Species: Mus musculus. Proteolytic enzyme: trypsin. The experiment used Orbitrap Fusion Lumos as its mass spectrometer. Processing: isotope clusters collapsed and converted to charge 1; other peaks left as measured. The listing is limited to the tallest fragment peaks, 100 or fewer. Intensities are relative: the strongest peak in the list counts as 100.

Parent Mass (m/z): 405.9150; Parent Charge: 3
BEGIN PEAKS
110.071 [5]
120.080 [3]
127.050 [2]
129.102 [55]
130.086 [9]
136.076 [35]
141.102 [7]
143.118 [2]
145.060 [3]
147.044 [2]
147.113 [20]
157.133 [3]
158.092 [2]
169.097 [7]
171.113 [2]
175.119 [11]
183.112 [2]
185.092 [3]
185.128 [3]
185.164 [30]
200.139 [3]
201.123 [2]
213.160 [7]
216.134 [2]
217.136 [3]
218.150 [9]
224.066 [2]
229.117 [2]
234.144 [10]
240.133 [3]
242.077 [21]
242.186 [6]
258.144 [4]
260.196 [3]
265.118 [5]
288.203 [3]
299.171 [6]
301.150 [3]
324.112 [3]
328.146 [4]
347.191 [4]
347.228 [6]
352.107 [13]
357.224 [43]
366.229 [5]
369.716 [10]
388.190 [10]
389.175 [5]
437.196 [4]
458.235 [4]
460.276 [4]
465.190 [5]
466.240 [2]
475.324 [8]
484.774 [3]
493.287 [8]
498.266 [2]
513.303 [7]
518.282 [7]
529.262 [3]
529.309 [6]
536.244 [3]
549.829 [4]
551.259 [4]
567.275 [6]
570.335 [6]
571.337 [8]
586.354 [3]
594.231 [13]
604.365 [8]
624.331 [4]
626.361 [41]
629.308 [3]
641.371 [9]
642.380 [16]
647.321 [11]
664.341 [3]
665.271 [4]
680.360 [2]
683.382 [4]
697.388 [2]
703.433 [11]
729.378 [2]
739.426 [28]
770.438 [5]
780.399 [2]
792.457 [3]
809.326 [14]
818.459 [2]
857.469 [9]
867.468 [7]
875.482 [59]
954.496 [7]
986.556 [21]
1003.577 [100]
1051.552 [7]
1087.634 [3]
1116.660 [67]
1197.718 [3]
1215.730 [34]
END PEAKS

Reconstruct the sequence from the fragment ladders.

From precursor m/z 405.9150 and charge 3+, the neutral mass comes to 1214.723 Da.

The y ions, taken from the C-terminus, build up from water plus a proton (19.018):
y1 147.113: +128.095 = K
y2 234.144: +87.031 = S
y3 347.228: +113.084 = L/I
y4 475.324: +128.096 = K
y5 604.365: +129.041 = E
y6 703.433: +99.068 = V
y7 818.459: +115.026 = D
y8 875.482: +57.023 = G
y9 1003.577: +128.095 = K
y10 1116.660: +113.083 = L/I
Delta (MH+ - last y): 99.07 = V

The b ladder begins at 1.007 (a proton) and is read from the N-terminus:
b2 213.160: +212.153 = perhaps L/I + V (order unknown)
b? 513.303: +300.143 = a gap that this step does not resolve

The matching sequence is VLKGDVEKLSK, which has a calculated mass of 1214.723 Da. The steps do not tell L from I, so the letters chosen there are not shown by the ladders.

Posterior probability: 99%
Peak annotations:
mz,ion
1003.577,y9
1116.660,y10
875.482,y8
129.102,y1-H2O
1215.730,precursor
185.164,a2
986.556,y9-NH3
147.113,y1
703.433,y6
234.144,y2
130.086,y1-NH3
857.469,y8-H2O
604.365,y5
493.287,y9-H2O^2
475.324,y4
513.303,b5
213.160,b2
347.228,y3
549.829,y10-H2O^2
586.354,y5-H2O
301.150,int KGD
818.459,y7
216.134,y2-H2O